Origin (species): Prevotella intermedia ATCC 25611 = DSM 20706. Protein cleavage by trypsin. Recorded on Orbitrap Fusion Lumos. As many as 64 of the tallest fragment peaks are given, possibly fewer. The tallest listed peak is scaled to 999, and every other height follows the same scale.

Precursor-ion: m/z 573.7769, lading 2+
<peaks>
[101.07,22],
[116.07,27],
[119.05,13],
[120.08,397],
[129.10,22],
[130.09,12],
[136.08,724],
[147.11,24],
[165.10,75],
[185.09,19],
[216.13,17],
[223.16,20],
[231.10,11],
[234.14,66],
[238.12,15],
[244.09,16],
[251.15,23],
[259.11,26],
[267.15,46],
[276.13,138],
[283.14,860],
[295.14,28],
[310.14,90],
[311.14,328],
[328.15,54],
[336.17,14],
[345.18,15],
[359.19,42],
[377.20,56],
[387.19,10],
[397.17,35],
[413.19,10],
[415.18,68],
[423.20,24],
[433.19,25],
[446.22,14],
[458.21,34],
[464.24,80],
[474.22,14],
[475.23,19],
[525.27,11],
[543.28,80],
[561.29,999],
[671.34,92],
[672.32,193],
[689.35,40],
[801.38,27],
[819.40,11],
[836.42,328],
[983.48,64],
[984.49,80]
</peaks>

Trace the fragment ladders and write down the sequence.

The precursor appears at m/z 573.7769 with charge 2+; its neutral mass is 1145.539 Da.

y fragments, read from the C-terminus, starting with one water and one proton (19.018):
y1 147.11: +128.09 = K
y2 234.14: +87.03 = S
y3 377.20: +143.06 = E(+14.02)
y4 464.24: +87.04 = S
y5 561.29: +97.05 = P
y6 689.35: +128.06 = Q
y7 836.42: +147.07 = F
y8 983.48: +147.06 = F
From the end of the y ladder to the whole peptide (MH+): 163.07 = Y

b ions, from the N-terminus, starting at a proton (1.007):
b2 311.14: +310.13 = a gap, perhaps F + Y
b3 458.21: +147.07 = F

Match: YFFQPSE(me)SK, calculated mass 1145.539 Da.

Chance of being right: 0.90
Marked peaks:
y1 147.11
y2 234.14
y3 377.20
y4 464.24
y5 561.29
y6 689.35
y6++ 345.18
y7 836.42
y8 983.48
b2 311.14
b3 458.21
y1-H2O 129.10
y1-NH3 130.09
y2-H2O 216.13
y3-H2O 359.19
y4-H2O 446.22
y5-H2O 543.28
y6-H2O 671.34
y6-NH3 672.32
y6-H2O++ 336.17
a2 283.14
internal PS 185.09
internal SE(me) 231.10
internal FF-CO 267.15
internal FQ 276.13
internal FF 295.14
internal PSE(me)-H2O 310.14
internal PSE(me) 328.15
internal PSE(me)S 415.18
internal FFQ 423.20
imm. Q 101.07
imm. F 120.08
imm. Y 136.08
y8 isotope 984.49